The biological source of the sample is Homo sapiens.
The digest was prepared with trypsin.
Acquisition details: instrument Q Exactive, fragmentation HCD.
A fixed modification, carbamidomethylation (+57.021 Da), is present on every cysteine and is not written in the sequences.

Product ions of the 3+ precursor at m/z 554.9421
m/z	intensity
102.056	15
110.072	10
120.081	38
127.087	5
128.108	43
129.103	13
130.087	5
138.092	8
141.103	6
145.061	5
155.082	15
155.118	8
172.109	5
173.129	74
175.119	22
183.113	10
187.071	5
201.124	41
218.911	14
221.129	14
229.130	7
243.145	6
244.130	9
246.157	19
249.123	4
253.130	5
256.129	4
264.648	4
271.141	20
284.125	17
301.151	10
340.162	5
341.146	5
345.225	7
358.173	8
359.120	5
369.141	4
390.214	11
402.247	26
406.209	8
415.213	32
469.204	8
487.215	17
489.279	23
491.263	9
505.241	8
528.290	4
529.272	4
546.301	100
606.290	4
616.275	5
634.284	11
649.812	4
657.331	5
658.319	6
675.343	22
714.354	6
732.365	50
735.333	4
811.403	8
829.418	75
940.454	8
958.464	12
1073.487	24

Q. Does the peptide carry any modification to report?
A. Yes: a diglycine remnant of ubiquitin on K4.

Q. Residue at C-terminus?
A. R, arginine.

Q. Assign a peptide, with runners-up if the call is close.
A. {"VTFK(+114.04)DEPGEGSGVAR": "almost certain"}

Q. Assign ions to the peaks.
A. E immonium at 102.056 | F immonium at 120.081 | int. PG-CO at 127.087 | int. GS at 145.061 | int. PG at 155.082 | a_2+ at 173.129 | y_1+ at 175.119 | b_2-H2O+ at 183.113 | int. GE at 187.071 | b_2+ at 201.124 | int. TF-CO at 221.129 | y_2-NH3+ at 229.130 | int. SGV at 244.130 | y_2+ at 246.157 | int. TF at 249.123 | y_6-H2O++ at 264.648 | int. EPG at 284.125 | int. GSGV at 301.151 | int. PGEG at 341.146 | y_3+ at 345.225 | y_8-NH3++ at 358.173 | int. FK(+114.04) at 390.214 | y_4+ at 402.247 | y_9-H2O++ at 406.209 | y_9++ at 415.213 | int. K(+114.04)DE-H2O at 469.204 | int. K(+114.04)DE at 487.215 | y_5+ at 489.279 | int. TFK(+114.04) at 491.263 | int. FK(+114.04)D at 505.241 | y_6-H2O+ at 528.290 | y_6-NH3+ at 529.272 | y_6+ at 546.301 | int. TFK(+114.04)D at 606.290 | int. FK(+114.04)DE at 634.284 | y_7-H2O+ at 657.331 | y_12++ at 658.319 | y_7+ at 675.343 | y_8-H2O+ at 714.354 | y_8+ at 732.365 | y_9-H2O+ at 811.403 | y_9+ at 829.418 | y_10-H2O+ at 940.454 | y_10+ at 958.464 | y_11+ at 1073.487